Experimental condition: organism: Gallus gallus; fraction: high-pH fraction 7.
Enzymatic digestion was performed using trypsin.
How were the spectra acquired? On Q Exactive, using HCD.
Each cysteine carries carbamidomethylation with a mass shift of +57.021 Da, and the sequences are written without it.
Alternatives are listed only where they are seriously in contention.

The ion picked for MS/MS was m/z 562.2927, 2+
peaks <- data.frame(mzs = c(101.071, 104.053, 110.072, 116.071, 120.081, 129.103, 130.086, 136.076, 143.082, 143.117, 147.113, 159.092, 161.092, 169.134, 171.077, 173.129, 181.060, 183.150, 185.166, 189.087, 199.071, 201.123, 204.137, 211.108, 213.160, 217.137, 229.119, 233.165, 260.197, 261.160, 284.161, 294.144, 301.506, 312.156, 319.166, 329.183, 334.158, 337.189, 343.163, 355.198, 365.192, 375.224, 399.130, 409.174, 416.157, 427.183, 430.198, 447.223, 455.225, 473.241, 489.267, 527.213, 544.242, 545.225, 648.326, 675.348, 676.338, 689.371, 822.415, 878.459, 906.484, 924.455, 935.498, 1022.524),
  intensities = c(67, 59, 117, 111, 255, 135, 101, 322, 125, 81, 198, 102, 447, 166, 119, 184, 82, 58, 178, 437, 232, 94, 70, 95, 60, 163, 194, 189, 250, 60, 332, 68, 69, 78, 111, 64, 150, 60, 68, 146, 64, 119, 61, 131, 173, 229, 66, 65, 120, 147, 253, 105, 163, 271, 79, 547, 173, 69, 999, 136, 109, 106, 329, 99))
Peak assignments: y1 +K 147.113, y2 +I 260.197, y3 +D 375.224, y4 +N 489.267, y5 +W 675.348, y6 +F 822.415, y7 +I 935.498, y8 +S 1022.524, b2 +TS 189.087, y1-18 129.103, y1-17 130.086, b2-18 171.077, b3-18 284.161, a2 161.092, int SI-28 173.129, int SI 201.123, int DI 229.119, int IF-28 233.165, int IF 261.160, int FW 334.158, int NDI 343.163, int WND 416.157, F immonium 120.081, W immonium 159.092
Sequences that fit:
1) TSIFWNDIK: firm
Mods: none
Formula: C53H78N12O15
Error: -0.1 ppm
Share of listed intensity explained: 56%
Bond coverage: 8 of 8
Neutral mass: 1122.571 Da
Residues the ladder does not order: none